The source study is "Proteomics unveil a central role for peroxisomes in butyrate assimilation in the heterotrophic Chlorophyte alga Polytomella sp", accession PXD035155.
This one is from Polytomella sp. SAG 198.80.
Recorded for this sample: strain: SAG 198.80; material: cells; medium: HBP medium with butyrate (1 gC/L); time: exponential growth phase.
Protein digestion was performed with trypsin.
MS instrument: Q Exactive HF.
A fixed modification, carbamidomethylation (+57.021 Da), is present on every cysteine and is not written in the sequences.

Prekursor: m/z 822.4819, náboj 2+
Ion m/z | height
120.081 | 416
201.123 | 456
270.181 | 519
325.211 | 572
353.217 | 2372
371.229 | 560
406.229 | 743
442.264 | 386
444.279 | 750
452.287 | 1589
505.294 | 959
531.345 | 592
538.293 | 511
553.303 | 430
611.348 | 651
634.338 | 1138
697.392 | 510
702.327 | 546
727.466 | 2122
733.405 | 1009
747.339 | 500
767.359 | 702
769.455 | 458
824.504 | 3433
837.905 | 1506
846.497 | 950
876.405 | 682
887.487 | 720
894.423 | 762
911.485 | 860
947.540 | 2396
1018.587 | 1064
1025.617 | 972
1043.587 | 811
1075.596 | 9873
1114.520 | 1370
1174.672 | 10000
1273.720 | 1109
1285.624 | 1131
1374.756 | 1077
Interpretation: GLVTVVGATLVEVTSAK - 0.99
Mods: none | Chemical formula: C73H130N18O24 | Calculated monoisotopic mass: 1642.9505 Da | Error: -0.8 ppm | Explained intensity: 62% | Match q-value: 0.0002 | Residues whose order the peaks leave open: G1-V3, T14-K17
Peak identities: 201.123 is y(2)-NH3 | 270.181 is b(3) | 353.217 is b(4)-H2O | 371.229 is b(4) | 406.229 is y(4) | 452.287 is b(5)-H2O | 505.294 is y(5) | 538.293 is y(11)^2+ | 634.338 is y(6) | 733.405 is y(7) | 846.497 is y(8) | 947.540 is y(9) | 1018.587 is y(10) | 1075.596 is y(11) | 1174.672 is y(12) | 1273.720 is y(13)